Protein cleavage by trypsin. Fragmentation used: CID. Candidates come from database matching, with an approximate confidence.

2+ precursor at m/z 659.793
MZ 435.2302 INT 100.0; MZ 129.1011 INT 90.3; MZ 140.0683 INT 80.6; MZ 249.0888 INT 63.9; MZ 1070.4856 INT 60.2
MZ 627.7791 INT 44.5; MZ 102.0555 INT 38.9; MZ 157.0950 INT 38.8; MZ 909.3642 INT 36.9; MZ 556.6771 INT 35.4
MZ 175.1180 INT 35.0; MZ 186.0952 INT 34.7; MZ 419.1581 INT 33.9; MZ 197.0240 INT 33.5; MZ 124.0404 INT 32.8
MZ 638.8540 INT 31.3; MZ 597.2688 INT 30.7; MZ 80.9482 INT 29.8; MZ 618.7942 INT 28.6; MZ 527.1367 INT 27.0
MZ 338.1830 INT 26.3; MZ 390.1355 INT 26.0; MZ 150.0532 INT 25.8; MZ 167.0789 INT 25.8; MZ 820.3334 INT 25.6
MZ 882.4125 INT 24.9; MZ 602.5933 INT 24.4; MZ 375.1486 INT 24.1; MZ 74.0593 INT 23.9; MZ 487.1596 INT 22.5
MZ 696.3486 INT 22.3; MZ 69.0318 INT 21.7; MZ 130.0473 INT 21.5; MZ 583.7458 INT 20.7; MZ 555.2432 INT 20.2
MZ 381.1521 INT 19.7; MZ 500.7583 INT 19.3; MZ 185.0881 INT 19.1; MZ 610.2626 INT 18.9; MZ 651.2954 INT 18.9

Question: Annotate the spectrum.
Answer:
435.2302,y3
249.0888,b2
1070.4856,y9
102.0555,imm(E)
175.1180,y1
419.1581,b4-H2O
338.1830,y2
882.4125,y7
375.1486,internal-STGE
74.0593,a1
696.3486,y5

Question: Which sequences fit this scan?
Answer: TM[Oxidation]STGENFPYR (very high)

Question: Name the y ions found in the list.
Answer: y1, y2, y3, y5, y7 and y9.

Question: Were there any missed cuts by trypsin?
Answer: No.